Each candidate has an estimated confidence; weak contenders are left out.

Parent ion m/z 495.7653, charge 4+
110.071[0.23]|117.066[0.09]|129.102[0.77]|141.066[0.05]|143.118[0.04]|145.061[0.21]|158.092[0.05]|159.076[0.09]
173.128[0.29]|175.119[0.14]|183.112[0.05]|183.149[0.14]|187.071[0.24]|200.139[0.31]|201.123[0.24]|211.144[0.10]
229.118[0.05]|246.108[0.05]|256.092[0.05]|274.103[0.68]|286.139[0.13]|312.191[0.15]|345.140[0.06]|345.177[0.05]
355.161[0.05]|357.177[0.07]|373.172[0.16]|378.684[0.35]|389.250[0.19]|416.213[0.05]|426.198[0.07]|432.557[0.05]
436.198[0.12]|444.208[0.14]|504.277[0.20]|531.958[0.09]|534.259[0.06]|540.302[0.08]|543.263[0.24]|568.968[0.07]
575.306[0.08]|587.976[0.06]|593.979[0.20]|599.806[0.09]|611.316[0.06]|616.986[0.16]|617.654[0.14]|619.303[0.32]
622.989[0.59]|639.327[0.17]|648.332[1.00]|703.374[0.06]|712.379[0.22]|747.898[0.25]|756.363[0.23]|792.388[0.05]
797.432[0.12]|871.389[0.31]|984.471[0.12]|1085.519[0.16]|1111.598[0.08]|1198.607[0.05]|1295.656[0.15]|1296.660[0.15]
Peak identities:
648.332  y11(2+)
274.103  int(SGE)
622.989  y17(3+)
378.684  y6(2+)
619.303  y5
200.139  int(AK)
871.389  y7
173.128  a2
747.898  y13(2+)
187.071  int(GE)
201.123  b2
543.263  y9(2+)
756.363  y6
110.071  imm H
712.379  y12(2+)
145.061  int(SG)
504.277  y4
593.979  y16(3+)
389.250  y3
639.327  y11-18(2+)
1085.519  y9
373.172  int(SGEV)
1296.660  y11 isotope
1295.656  y11
312.191  int(PLT)
175.119  y1
183.149  int(PL-28)
286.139  int(GEV)
797.432  y14(2+)
436.198  y7(2+)
984.471  y8
211.144  int(PL)
531.958  y14(3+)
117.066  int(SG-28)
159.076  int(GE-28)
599.806  y10(2+)
540.302  int(PLTLD)
568.968  b16(3+)
357.177  int(GEVA)
534.259  y9-18(2+)
703.374  y12-18(2+)
432.557  y11(3+)
183.112  b2-18
1198.607  y10
256.092  int(SGE-18)
158.092  y1-17
229.118  int(EV)
Peptide call: ISGEVAKPLTLDHDDLTR
How sure: 99%
Theoretical neutral mass: 1979.0324 Da
Error: -0.1 ppm
Bonds covered: 16 of 17
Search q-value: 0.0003
From protein: Protein-methionine-sulfoxide reductase catalytic subunit MsrP (msrP, Q8XB74)
Residues: 116-133
Taxon: Escherichia coli
Order not shown by the fragments: G3-E4

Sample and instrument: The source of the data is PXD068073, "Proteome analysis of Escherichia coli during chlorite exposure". The material is from Escherichia coli. The protease here was trypsin. Note that the instrument was Orbitrap Astral.